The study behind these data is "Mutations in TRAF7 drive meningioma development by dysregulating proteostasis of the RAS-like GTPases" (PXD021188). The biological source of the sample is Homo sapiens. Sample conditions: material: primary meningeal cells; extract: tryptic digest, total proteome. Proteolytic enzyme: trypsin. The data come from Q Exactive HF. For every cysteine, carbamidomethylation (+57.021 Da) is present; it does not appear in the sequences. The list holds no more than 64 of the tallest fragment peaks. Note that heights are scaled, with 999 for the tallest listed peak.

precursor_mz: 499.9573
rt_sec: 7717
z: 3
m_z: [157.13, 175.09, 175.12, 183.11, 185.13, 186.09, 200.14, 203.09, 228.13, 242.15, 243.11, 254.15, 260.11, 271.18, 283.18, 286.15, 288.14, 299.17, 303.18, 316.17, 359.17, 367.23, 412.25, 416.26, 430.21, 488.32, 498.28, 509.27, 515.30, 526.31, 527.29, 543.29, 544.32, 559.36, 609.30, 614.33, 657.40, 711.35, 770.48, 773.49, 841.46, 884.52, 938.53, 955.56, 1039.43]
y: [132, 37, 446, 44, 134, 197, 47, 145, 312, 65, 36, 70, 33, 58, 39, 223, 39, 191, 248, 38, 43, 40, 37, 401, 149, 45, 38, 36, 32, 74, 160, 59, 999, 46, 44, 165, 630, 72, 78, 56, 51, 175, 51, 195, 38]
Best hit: AGVMALANLLQIQR
Est. probability: 99%
Modifications: none
Matched intensity: 90%
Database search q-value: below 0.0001
Taxon: Homo sapiens
Order not shown by the fragments: A1-V3
Interpreted peaks: 157.13 (internal AL-CO) | 175.09 (internal MA-CO) | 175.12 (y1) | 185.13 (internal AL) | 186.09 (internal AN) | 200.14 (a3) | 203.09 (internal MA) | 228.13 (b3) | 242.15 (internal LQ) | 286.15 (y2-NH3) | 288.14 (internal GVM) | 299.17 (internal LAN) | 303.18 (y2) | 316.17 (internal MAL) | 359.17 (b4) | 412.25 (internal LANL) | 416.26 (y3) | 430.21 (b5) | 515.30 (a6) | 526.31 (y9-NH3++) | 527.29 (y4-NH3) | 543.29 (b6) | 544.32 (y4) | 614.33 (b7) | 657.40 (y5) | 711.35 (b8-NH3) | 770.48 (y6) | 841.46 (b9) | 884.52 (y7) | 938.53 (y8-NH3) | 955.56 (y8)